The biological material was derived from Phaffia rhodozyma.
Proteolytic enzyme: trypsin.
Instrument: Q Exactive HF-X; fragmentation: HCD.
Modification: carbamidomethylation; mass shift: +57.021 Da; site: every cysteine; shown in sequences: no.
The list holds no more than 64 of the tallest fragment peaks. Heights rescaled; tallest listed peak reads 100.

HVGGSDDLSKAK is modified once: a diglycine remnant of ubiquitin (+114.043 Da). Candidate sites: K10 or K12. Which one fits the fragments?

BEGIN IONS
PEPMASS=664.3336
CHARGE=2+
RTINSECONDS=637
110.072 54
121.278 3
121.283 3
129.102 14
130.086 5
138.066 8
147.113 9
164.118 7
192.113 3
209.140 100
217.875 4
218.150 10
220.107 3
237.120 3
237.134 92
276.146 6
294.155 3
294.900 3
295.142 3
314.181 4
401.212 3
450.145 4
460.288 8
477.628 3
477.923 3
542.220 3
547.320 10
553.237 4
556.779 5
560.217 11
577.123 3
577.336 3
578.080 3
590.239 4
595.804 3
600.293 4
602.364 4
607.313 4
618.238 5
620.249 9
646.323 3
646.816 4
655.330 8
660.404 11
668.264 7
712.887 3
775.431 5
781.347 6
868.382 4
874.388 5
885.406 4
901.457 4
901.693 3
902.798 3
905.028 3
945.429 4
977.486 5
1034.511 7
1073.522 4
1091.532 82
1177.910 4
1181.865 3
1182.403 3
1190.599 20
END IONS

The ion evidence from y1 at 147.113 and y2 at 218.150 matches a modified K10 and not a modification on K12. So it is K10: HVGGSDDLSK[GG]AK.

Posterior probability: 99%
Peak labels:
  209.140 a2
  237.134 b2
  1091.532 y10
  110.072 immonium H
  1190.599 y11
  129.102 y1-H2O
  660.404 y5
  547.320 y4
  218.150 y2
  147.113 y1
  655.330 precursor-H2O(2+)
  460.288 y3
  668.264 b7
  1034.511 y9
  276.146 b3-H2O
  781.347 b8
  977.486 y8
  130.086 y1-NH3
  775.431 y6
  868.382 b9
  1073.522 y10-H2O
  314.181 K[GG]A internal
  553.237 b6
  401.212 SK[GG]A internal
  595.804 y11(2+)
  294.155 b3